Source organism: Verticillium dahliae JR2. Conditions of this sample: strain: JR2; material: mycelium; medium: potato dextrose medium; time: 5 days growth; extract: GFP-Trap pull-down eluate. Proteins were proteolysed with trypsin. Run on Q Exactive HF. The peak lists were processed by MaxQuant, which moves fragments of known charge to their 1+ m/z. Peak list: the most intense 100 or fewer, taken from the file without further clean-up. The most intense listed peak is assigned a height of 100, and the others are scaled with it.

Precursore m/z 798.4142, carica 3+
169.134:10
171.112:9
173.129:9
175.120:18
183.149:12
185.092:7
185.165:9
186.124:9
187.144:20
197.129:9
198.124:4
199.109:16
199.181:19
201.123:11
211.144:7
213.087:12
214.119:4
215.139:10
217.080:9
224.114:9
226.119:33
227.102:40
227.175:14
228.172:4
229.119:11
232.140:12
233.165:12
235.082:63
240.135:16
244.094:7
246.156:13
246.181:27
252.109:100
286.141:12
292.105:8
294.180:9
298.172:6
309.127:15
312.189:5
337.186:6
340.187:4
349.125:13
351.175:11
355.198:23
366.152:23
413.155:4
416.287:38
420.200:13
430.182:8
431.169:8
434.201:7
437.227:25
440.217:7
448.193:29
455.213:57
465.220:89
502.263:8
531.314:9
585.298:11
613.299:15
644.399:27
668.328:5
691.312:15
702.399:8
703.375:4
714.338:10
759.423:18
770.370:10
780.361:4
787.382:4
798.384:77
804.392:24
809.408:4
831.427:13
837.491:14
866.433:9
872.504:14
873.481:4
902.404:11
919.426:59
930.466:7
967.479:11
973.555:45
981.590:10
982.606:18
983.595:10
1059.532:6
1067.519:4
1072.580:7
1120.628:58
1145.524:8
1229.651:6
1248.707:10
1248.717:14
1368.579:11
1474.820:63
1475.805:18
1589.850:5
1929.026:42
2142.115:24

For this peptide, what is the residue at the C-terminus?
Residue: lysine (K).

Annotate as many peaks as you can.
246.181 y2, 416.287 y4, 531.314 y5, 644.399 y6, 759.423 y7, 872.504 y8, 973.555 y9, 1120.628 y10, 1248.717 y11, 1474.820 y13, 1589.850 y14, 1929.026 y17, 2142.115 y20, 252.109 b2, 309.127 b3, 366.152 b4, 465.220 b5, 691.312 b7, 804.392 b8, 919.426 b9, 1145.524 b11, 228.172 y2-H2O, 235.082 b2-NH3, 292.105 b3-NH3, 349.125 b4-NH3, 448.193 b5-NH3, 787.382 b8-NH3, 902.404 b9-NH3, 809.408 b15-NH3++, 866.433 b16-H2O++, 224.114 a2, 437.227 a5, 169.134 VP-CO internal, 171.112 GL internal, 185.092 DP-CO internal, 187.144 TL-CO internal, 197.129 VP internal, 199.109 PE-CO internal, 201.123 ID-CO internal, 213.087 DP internal, 214.119 GGV internal, 215.139 TL internal, 227.102 PE internal, 229.119 ID internal, 286.141 IDG internal, 337.186 PEK-H2O internal, 340.187 PEI internal, 351.175 HGGV internal, 355.198 PEK internal, 455.213 PEID internal, 502.263 PEKF internal

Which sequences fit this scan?
NHGGVPEIDPEKFTLDIDGLVK
Estimated confidence: very high, 99%